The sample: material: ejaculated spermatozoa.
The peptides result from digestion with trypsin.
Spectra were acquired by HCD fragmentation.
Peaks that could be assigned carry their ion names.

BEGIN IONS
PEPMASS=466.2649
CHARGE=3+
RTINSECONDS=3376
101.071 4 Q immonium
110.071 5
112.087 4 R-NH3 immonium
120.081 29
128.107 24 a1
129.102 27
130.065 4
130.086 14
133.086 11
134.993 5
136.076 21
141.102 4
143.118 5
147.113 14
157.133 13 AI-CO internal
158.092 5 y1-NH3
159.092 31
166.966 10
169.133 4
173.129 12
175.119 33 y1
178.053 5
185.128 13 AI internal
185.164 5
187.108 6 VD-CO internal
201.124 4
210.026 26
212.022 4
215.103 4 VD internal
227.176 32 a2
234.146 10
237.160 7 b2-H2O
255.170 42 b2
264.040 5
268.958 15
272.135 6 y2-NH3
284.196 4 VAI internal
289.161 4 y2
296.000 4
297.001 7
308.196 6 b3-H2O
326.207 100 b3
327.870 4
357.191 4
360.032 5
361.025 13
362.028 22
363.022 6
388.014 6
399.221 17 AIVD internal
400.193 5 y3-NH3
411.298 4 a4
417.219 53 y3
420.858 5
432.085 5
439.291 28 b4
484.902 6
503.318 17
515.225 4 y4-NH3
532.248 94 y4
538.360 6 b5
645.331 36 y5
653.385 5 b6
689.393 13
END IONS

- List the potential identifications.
  (ac)-LVAIVDVIDQNR
Confidence: very strong, 99%

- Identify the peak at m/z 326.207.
  At m/z 326.207 the ion is b3, which denotes the first 3 residues (LVA), charge 1+.